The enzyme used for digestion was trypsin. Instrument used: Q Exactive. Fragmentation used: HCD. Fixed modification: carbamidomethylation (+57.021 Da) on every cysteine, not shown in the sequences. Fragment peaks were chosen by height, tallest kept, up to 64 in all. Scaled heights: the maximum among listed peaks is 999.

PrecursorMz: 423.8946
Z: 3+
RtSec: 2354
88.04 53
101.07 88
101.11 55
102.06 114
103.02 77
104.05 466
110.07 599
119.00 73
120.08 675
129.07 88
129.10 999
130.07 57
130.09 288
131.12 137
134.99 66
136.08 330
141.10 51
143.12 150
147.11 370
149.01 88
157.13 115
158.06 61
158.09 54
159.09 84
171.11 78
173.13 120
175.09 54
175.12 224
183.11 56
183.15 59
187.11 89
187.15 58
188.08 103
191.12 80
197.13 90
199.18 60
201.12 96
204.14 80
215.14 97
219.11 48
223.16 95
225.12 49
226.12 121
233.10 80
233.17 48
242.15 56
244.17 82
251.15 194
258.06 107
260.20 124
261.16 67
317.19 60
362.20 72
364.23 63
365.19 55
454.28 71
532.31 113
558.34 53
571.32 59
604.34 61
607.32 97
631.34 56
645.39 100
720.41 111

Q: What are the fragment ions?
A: 101.11 -> immonium K, 102.06 -> immonium E, 104.05 -> immonium M, 110.07 -> immonium H, 129.10 -> y1-H2O, 130.09 -> y1-NH3, 147.11 -> y1, 233.10 -> a2, 261.16 -> y2, 362.20 -> y3, 365.19 -> internal LNH, 532.31 -> y5, 645.39 -> y6

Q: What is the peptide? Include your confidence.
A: MELNHIGITNK [confident, 98%]

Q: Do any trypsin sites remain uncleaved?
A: None.